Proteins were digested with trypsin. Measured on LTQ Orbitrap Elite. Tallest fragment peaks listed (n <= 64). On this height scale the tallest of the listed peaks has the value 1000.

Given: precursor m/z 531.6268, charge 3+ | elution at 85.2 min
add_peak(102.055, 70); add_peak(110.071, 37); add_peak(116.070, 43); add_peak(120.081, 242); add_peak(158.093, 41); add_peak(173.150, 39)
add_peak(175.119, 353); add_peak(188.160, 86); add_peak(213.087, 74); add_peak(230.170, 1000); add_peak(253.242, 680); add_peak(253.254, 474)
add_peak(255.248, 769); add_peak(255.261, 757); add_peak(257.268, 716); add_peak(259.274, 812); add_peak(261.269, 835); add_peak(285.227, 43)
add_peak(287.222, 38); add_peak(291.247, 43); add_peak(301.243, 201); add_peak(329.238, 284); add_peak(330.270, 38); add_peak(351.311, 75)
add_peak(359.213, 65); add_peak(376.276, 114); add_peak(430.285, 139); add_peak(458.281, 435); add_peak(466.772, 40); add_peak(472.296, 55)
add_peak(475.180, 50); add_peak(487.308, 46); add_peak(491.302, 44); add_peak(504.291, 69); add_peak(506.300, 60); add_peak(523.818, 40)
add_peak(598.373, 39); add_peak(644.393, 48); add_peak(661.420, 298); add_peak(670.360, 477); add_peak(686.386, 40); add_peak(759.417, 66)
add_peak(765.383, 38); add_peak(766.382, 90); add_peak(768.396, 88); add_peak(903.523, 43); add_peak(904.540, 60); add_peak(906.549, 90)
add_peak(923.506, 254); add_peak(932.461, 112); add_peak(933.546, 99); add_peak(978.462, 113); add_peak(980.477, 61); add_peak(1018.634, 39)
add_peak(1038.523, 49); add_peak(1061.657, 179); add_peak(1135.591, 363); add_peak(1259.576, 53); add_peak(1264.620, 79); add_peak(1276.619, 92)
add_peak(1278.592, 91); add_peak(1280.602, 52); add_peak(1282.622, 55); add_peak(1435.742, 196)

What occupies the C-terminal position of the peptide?
R = arginine.

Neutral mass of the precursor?
1591.859 Da, calculated as (m/z − 1.00728) × 3.

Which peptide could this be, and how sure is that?
[+229.1629]-VEPDFDK[+229.1629]ER 99%

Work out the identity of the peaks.
mz,ion
102.06,E immonium
120.08,F immonium
158.09,y1-NH3
175.12,y1
230.17,whole tag
301.24,a1
329.24,b1
430.29,a2
458.28,b2
475.18,int. PDFD
644.39,y3-NH3
661.42,y3
670.36,b4
759.42,y4-NH3
923.51,y5
932.46,b6
1135.59,y7

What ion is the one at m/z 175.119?
m/z 175.119 represents y1, namely the last residue (R), charge 1+.

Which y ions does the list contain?
y1, y3, y5 and y7.

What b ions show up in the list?
b1, b2, b4 and b6.

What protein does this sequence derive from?
Mitochondrial import inner membrane translocase subunit TIM44 (MGAL_10B046985, A0A8B6H3K7), residues 140 to 148.